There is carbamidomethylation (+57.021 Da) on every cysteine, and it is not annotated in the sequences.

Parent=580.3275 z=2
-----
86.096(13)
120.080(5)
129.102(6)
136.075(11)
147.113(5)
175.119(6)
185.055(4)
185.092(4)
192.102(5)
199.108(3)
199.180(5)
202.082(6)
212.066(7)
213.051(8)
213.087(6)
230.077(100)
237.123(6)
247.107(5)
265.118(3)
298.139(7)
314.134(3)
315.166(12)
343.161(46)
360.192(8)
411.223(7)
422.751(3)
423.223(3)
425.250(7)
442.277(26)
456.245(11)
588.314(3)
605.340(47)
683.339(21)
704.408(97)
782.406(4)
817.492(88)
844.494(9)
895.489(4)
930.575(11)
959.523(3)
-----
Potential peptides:
1. DNIIVYPIGR, probability 99%
Modified residues: none | Elemental formula: C53H86N14O15 | Monoisotopic mass: 1158.6397 Da | Bond coverage: 6 of 9 | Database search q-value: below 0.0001 | Stretches of unproven order: D1-N2, P7-G9
Identified fragments: [(86.096, "imm L/I"), (136.075, "imm Y"), (175.119, "y1"), (202.082, "a2"), (212.066, "b2-H2O"), (213.051, "b2-NH3"), (230.077, "b2"), (315.166, "a3"), (343.161, "b3"), (360.192, "internal VYP"), (425.250, "y4-NH3"), (442.277, "y4"), (456.245, "b4"), (588.314, "y5-NH3"), (605.340, "y5"), (704.408, "y6"), (817.492, "y7"), (930.575, "y8")]
Probable second peptide in the scan: YTLVPYFEK, charge 2, m/z 580.30; its peaks: y1 147.113, b2 265.118, y3 423.223, y5 683.339, y6 782.406, y7 895.489

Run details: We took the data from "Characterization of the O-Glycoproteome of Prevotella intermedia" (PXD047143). Organism: Prevotella intermedia ATCC 25611 = DSM 20706. Sample conditions: strain: ATCC 25611. The peptides come from proteins digested with trypsin. Note that the instrument was Orbitrap Fusion Lumos.